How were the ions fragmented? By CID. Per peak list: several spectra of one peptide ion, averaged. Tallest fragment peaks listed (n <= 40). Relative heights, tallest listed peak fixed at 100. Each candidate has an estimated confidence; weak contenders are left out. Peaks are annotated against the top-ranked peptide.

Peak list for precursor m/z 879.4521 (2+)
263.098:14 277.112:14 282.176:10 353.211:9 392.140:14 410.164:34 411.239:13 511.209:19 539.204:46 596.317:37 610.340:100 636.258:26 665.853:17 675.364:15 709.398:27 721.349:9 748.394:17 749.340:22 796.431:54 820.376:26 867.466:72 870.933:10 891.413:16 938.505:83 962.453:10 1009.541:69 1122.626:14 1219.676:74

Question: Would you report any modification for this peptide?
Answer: The answer is no.

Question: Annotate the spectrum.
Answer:
y3: 411.239
y5: 596.317
y6: 709.398
y7: 796.431
y8: 867.466
y9: 938.505
y10: 1009.541
y11: 1122.626
y12: 1219.676
y12++: 610.340
y14++: 748.394
b2: 263.098
b3: 410.164
b4: 539.204
b5: 636.258
b6: 749.340
b7: 820.376
b8: 891.413
b9: 962.453
y13-H2O++: 665.853
a4: 511.209
a6: 721.349
prec-NH3++: 870.933
int. FE: 277.112
int. PIA: 282.176
int. PIAA: 353.211
int. DFE: 392.140

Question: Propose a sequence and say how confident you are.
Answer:
  FDFEPIAAASLGQVHR (0.99)

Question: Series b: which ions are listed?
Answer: b2, b3, b4, b5, b6, b7, b8 and b9.

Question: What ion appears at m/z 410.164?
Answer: That peak, m/z 410.164, is b3: the first 3 residues (FDF), charge 1+.

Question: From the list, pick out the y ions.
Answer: y3, y5, y6, y7, y8, y9, y10, y11, y12 and y14.